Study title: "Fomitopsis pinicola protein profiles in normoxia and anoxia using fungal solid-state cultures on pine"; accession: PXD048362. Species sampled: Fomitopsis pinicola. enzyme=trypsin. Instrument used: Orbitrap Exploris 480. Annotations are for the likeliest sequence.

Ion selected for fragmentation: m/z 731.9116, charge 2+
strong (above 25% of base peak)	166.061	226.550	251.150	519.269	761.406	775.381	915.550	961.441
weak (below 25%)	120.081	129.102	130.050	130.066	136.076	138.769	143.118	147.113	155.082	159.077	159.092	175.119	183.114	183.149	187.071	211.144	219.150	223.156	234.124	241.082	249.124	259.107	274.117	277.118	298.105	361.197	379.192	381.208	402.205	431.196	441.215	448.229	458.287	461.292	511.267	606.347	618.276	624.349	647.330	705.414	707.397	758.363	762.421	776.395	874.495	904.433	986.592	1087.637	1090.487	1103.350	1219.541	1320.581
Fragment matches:
147.113,y1+
606.347,y6+
705.414,y7+
915.550,y9+
986.592,y10+
1087.637,y11+
277.118,b2+
129.102,y1-H2O+
259.107,b2-H2O+
249.124,a2+
120.081,imm. F
Putative IDs: {"EFVTAPIVGTTSLK": "very strong, 99%"}
Chemical formula: C67H111N15O21
Monoisotopic mass: 1461.8079 Da
Mass error: +0.5 ppm
Probable second peptide in the scan: IHPIWNLTEEGEQQASWR/3 at m/z 732.03, with y1+ 175.119, b2+ 251.150, y2+ 361.197, y3+ 448.229, y4+ 519.269, y5+ 647.330, b6+ 761.406, y6+ 775.381, b7+ 874.495, y7+ 904.433, y9+ 1090.487, y10+ 1219.541, y11+ 1320.581